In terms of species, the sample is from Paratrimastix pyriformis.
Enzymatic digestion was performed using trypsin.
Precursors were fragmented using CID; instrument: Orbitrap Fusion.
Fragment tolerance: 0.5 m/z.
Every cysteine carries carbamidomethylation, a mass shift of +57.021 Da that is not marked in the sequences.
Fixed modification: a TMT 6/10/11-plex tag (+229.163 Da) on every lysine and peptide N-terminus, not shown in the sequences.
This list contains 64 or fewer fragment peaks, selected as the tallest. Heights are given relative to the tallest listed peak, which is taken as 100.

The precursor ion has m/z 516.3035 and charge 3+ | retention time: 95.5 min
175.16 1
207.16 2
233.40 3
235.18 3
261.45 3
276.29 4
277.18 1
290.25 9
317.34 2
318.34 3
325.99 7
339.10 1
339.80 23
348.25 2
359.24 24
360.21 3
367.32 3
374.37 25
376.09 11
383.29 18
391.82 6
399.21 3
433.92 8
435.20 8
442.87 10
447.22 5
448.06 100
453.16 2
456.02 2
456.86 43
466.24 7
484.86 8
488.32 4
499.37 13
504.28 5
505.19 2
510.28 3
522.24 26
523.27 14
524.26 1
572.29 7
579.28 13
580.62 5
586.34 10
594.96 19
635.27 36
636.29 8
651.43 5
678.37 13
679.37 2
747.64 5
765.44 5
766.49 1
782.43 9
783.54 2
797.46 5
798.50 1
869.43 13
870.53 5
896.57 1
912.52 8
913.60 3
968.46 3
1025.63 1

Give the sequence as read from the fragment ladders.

The uncharged mass of the precursor at m/z 516.3035 (3+) is 1545.889 Da.

Take water plus a proton (19.018) as the start and read the y series from the C-terminus:
y(n) 359.24: +340.22 = a stretch that the mass alone does not identify
y(n) 522.24: +163.00 = Y
y(n) 635.27: +113.03 = L/I
y(n) 782.43: +147.16 = F
y(n) 869.43: +87.00 = S
y(n) 968.46: +99.03 = V
Last y ion to MH+: 578.44 = possibly W + Y, after taking off the terminal +229.16 (order not shown)

From the N-terminus, the b series, with one proton (1.007) as its origin:
b1 367.32: +366.31 = H with the terminal +229.16
b2 466.24: +98.92 = V
b3 579.28: +113.04 = L/I
b4 678.37: +99.09 = V
b5 765.44: +87.07 = S
b6 912.52: +147.08 = F
b7 1025.63: +113.11 = L/I

Reading, N- to C-terminus: HVLVSFLY<340.22> (unresolved stretches are given as masses). I and L are not distinguished.

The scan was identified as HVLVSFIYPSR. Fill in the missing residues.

PSR accounts for the 340.22 gap (calc. 340.186).
Peptide mass: 1545.887 Da (calculated).

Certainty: confident
Ions assigned: y3 at 359.24, y4 at 522.24, y5 at 635.27, y5^2 at 318.34, y6 at 782.43, y6^2 at 391.82, y7 at 869.43, y7^2 at 435.20, y8 at 968.46, y8^2 at 484.86, b1 at 367.32, b2 at 466.24, b3 at 579.28, b3^2 at 290.25, b4 at 678.37, b4^2 at 339.80, b5 at 765.44, b6 at 912.52, b6^2 at 456.86, b7 at 1025.63, b8^2 at 594.96, b5-H2O^2 at 374.37, b6-H2O^2 at 448.06, b8-H2O^2 or b8-NH3^2 at 586.34, y3 13C at 360.21, y5 13C at 636.29, b4 13C at 679.37, b5 13C at 766.49, y6 13C at 783.54, y7 13C at 870.53, b6 13C at 913.60